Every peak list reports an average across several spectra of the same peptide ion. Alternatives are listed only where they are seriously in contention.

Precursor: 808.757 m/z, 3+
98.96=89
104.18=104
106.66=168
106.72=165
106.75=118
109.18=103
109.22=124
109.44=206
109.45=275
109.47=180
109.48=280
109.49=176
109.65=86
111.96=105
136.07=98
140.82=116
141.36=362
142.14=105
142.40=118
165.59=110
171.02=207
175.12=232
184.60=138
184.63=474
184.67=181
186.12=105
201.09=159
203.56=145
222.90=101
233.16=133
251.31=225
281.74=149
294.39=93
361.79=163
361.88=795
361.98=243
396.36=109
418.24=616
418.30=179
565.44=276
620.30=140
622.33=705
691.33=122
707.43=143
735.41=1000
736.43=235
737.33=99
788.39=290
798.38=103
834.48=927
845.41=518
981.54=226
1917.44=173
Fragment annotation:
175.12,y1 +R
418.24,y4 +GVS
620.30,y6 +SD
691.33,y7 +A
788.39,y8 +P
845.41,y9 +G
622.33,b3 +(itraq8)-TSE
735.41,b4 +L
834.48,b5 +V
981.54,b6 +F
Hits: {"(itraq8)-TSELVFLGDAELGPASDGVSR": "99%"}
PTMs: an iTRAQ 8-plex tag on the N-terminus
Calculated monoisotopic mass: 2423.2487 Da
From protein: Lectin-like protein (LLP, Q9LZF5)

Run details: The material is from Arabidopsis thaliana. Fragmentation type: HCD.